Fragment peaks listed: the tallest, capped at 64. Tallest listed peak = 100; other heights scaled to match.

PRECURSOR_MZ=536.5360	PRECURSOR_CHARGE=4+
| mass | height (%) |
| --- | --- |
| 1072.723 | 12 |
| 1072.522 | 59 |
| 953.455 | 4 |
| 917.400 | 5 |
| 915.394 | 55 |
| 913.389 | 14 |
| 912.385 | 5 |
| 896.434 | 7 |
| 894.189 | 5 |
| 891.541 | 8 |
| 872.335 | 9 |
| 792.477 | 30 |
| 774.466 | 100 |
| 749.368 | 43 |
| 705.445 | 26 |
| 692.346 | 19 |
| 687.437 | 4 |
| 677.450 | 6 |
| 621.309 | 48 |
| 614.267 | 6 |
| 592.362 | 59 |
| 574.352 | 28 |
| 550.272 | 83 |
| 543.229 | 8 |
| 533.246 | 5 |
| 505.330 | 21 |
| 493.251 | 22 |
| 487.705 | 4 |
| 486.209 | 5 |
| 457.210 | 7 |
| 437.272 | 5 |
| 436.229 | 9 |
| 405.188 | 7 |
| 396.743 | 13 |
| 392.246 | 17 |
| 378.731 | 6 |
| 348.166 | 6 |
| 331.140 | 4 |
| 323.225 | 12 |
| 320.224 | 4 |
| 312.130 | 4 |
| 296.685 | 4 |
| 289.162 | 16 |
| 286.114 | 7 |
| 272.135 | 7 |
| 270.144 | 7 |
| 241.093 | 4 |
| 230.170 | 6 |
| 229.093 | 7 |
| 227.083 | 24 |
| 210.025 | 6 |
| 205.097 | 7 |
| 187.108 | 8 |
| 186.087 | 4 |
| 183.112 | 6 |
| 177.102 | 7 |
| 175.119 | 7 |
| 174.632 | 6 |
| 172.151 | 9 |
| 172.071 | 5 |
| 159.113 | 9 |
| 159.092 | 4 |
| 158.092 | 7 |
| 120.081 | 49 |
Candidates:
#1 (+304.21)-SISISVAGGGGGFGAAGGFGGR - 0.99
PTMs: a TMTpro tag on the N-terminus
Precursor mass error: +0.3 ppm
Matched intensity: 67%
Bond coverage: 16 of 21
Protein match: Keratin, type II cytoskeletal 2 epidermal (KRT2, P35908)
Position in protein: 71-92
Organism: Homo sapiens
What each peak is: 175.119 (y1), 289.162 (y3), 436.229 (y4), 493.251 (y5), 550.272 (y6), 621.309 (y7), 692.346 (y8), 749.368 (y9), 896.434 (y10), 953.455 (y11), 392.246 (b1), 505.330 (b2), 592.362 (b3), 705.445 (b4), 792.477 (b5), 891.541 (b6), 158.092 (y1-NH3), 272.135 (y3-NH3), 533.246 (y6-NH3), 574.352 (b3-H2O), 687.437 (b4-H2O), 774.466 (b5-H2O), 677.450 (a4), 159.113 (SV-CO internal), 172.071 (GGG internal), 177.102 (GF-CO internal), 186.087 (AGG internal), 187.108 (SV internal), 205.097 (GF internal), 229.093 (GGGG internal), 120.081 (imm(F))

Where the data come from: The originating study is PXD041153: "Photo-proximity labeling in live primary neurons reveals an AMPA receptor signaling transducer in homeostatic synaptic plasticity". Sample organism: Rattus norvegicus. Sample details: material: primary neurons. Cleaved with trypsin. Spectrometer: Orbitrap Exploris 480. The peak lists were processed by MaxQuant, which moves fragments of known charge to their 1+ m/z.